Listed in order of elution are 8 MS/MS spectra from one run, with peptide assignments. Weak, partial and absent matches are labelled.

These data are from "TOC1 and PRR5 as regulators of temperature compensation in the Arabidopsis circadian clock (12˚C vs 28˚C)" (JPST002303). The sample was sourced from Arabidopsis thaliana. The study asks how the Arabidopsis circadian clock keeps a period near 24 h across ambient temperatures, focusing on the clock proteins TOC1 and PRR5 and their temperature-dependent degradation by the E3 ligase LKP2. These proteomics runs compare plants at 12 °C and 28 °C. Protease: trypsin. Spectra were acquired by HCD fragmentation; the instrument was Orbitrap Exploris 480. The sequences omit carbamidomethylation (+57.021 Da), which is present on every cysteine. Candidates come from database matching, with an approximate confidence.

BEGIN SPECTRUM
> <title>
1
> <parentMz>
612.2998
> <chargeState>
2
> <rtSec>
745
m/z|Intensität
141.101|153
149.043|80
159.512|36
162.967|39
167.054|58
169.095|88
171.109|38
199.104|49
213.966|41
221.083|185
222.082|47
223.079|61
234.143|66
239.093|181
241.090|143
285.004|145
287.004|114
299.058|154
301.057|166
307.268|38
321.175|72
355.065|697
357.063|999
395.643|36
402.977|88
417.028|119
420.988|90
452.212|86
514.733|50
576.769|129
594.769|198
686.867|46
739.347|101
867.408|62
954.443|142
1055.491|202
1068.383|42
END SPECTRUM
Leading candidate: APTSQSTVMSSK
Assignment confidence: 99%
Chemical formula: C49H86N14O20S
Mass error: -1.1 ppm
Explained intensity: 22%
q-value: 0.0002
Fragment annotation: 1055.491 (y(10)) | 141.101 (a(2)) | 954.443 (y(9)) | 576.769 (y(11)^2) | 739.347 (y(7)) | 169.095 (b(2)) | 452.212 (y(4)) | 321.175 (y(3)) | 234.143 (y(2)) | 867.408 (y(8))

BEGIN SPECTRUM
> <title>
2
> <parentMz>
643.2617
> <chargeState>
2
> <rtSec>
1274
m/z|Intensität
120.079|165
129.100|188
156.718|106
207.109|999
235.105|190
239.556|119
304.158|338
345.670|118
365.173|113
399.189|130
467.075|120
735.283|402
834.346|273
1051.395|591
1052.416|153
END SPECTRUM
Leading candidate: SFGCVNDSDER
Assignment confidence: 90%
Chemical formula: C50H76N16O22S
Mass error: +3.7 ppm
Explained intensity: 74%
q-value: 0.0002
Fragment annotation: 207.109 (a(2)) | 1051.395 (y(9)) | 735.283 (y(6)) | 304.158 (y(2)) | 834.346 (y(7)) | 235.105 (b(2)) | 120.079 (imm F)

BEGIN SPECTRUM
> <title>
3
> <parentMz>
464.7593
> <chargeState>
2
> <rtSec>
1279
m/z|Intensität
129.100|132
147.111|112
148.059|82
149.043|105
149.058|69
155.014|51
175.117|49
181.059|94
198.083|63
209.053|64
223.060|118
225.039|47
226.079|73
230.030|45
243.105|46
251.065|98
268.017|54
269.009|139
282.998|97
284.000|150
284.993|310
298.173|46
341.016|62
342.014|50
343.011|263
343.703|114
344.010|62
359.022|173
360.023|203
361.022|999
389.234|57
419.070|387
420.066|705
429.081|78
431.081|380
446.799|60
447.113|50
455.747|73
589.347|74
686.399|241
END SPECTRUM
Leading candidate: QNPSLLEK
Assignment confidence: 90%
Chemical formula: C40H69N11O14
Mass error: +1.6 ppm
Explained intensity: 15%
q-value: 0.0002
Fragment annotation: 686.399 (y(6)) | 129.100 (y(1)-18) | 343.703 (y(6)^2) | 147.111 (y(1)) | 589.347 (y(5)) | 226.079 (b(2)-17) | 455.747 (parent-18^2) | 389.234 (y(3)) | 243.105 (b(2))

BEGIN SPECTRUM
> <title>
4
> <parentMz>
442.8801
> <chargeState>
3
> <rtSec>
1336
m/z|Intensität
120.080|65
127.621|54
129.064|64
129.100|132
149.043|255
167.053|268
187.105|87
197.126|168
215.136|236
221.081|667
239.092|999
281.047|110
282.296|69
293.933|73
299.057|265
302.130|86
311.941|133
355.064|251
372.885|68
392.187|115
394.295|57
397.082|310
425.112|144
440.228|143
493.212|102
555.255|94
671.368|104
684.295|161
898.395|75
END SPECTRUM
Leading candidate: EIVSDVEDHQR
Assignment confidence: 99%
Chemical formula: C54H87N17O22
Mass error: -2.0 ppm
Explained intensity: 17%
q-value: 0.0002
Species: Arabidopsis thaliana
Fragment annotation: 215.136 (a(2)) | 684.295 (y(5)) | 440.228 (y(3)) | 392.187 (y(6)^2) | 493.212 (y(8)^2) | 555.255 (y(4)) | 898.395 (y(7))

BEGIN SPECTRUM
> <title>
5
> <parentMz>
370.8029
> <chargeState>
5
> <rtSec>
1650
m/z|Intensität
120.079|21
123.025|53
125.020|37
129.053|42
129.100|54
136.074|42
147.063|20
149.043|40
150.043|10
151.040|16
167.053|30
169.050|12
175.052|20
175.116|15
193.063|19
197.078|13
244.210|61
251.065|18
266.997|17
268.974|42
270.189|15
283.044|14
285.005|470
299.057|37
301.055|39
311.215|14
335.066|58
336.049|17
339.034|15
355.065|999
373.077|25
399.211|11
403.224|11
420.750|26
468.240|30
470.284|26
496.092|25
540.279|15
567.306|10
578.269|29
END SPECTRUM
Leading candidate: ELKDVAGGKVNQAHLDR
Assignment confidence: 60%
Could also be: other, 40%
Fragment annotation: 468.240 (b(4)-18) | 540.279 (y(4)) | 175.116 (y(1)) | 403.224 (y(3)) | 567.306 (b(5)-18)

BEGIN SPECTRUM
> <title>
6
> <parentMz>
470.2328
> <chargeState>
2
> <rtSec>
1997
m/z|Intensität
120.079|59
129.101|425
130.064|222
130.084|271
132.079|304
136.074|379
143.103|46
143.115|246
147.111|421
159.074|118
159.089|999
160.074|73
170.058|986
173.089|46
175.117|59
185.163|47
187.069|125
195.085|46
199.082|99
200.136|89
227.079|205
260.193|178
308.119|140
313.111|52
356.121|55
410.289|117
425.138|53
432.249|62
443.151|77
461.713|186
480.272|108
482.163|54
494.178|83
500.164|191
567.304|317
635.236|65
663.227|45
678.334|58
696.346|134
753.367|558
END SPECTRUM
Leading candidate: WGESGYIK
Assignment confidence: 99%
Chemical formula: C44H62N10O13
Mass error: +1.3 ppm
Explained intensity: 57%
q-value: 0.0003
Fragment annotation: 159.089 (imm W) | 753.367 (y(7)) | 129.101 (y(1)-18) | 147.111 (y(1)) | 136.074 (imm Y) | 567.304 (y(5)) | 130.084 (y(1)-17) | 461.713 (parent-17^2) | 260.193 (y(2)) | 308.119 (int SGY) | 696.346 (y(6)) | 187.069 (int GE) | 159.074 (int GE-28) | 480.272 (y(4)) | 678.334 (y(6)-18)

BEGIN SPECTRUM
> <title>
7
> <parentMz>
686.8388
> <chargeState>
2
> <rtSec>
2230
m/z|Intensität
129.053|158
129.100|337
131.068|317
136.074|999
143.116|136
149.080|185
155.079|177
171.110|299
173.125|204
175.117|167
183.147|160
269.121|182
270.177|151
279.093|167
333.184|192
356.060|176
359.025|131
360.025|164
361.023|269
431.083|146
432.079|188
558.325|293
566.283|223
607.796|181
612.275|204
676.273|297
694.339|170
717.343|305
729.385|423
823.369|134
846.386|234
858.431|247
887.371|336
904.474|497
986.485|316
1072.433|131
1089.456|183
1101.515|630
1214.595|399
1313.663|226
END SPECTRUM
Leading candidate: LGINEEGDEIQR
Assignment confidence: 90%
Chemical formula: C56H93N17O23
Mass error: +0.0 ppm
Explained intensity: 12%
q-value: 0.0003
Fragment annotation: 717.343 (y(6)) | 171.110 (b(2)) | 846.386 (y(7)) | 175.117 (y(1)) | 143.116 (a(2)) | 1072.433 (y(9)-17)

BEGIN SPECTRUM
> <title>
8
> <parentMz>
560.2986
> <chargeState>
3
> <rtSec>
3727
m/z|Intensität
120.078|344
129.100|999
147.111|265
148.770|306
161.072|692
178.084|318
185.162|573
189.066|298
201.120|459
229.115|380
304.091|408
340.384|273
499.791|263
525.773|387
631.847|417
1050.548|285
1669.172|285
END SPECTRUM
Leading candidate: GMDLLVAEFEKGNKK
Assignment confidence: 90%
Chemical formula: C74H123N19O23S
Mass error: -1.2 ppm
Explained intensity: 71%
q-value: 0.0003
Fragment annotation: 129.100 (y(1)-18) | 161.072 (a(2)) | 201.120 (int DL-28) | 631.847 (y(11)^2) | 304.091 (b(3)) | 525.773 (y(9)^2) | 229.115 (int DL) | 120.078 (imm F) | 189.066 (b(2)) | 1050.548 (y(9)) | 147.111 (y(1))